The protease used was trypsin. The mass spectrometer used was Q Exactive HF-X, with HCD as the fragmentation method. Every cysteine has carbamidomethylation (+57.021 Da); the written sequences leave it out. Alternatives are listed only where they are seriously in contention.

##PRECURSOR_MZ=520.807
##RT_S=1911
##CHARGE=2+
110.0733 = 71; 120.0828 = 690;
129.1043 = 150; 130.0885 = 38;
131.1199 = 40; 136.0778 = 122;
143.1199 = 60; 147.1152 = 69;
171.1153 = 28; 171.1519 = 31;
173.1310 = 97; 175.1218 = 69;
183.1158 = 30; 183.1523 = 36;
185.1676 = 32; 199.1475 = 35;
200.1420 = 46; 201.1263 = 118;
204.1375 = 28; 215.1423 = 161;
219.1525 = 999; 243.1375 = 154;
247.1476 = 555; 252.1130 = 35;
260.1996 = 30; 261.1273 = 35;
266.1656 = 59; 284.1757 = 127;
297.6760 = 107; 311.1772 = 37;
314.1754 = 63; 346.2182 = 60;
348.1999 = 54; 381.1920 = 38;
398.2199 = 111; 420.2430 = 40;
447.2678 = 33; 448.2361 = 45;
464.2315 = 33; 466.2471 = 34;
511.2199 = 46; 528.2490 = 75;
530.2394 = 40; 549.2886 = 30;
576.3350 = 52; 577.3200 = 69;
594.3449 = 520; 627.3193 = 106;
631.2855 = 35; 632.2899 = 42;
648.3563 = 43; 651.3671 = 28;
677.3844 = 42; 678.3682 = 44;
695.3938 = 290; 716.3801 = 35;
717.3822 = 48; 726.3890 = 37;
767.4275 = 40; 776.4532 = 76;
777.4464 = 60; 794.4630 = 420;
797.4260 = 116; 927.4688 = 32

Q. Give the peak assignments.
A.
* 147.1152 = y1
* 284.1757 = y2
* 398.2199 = y3
* 594.3449 = y5
* 297.6760 = y5++
* 695.3938 = y6
* 348.1999 = y6++
* 794.4630 = y7
* 247.1476 = b2
* 346.2182 = b3
* 447.2678 = b4
* 129.1043 = y1-H2O
* 130.0885 = y1-NH3
* 266.1656 = y2-H2O
* 381.1920 = y3-NH3
* 577.3200 = y5-NH3
* 677.3844 = y6-H2O
* 678.3682 = y6-NH3
* 776.4532 = y7-H2O
* 219.1525 = a2
* 171.1519 = VV-CO internal
* 173.1310 = VT-CO internal
* 183.1158 = VT-H2O internal
* 199.1475 = VV internal
* 201.1263 = VT internal
* 252.1130 = NH internal
* 311.1772 = PVN internal
* 448.2361 = PVNH internal
* 110.0733 = Imm-H
* 120.0828 = Imm-F

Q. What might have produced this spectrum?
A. FVVTPVNHK, 99%

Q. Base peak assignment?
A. m/z 219.1525, ion a2, the first 2 residues (FV), charge 1+, minus CO.

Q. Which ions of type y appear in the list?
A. y1, y2, y3, y5, y6 and y7.

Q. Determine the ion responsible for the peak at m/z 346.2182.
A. That peak, m/z 346.2182, is b3: the first 3 residues (FVV), charge 1+.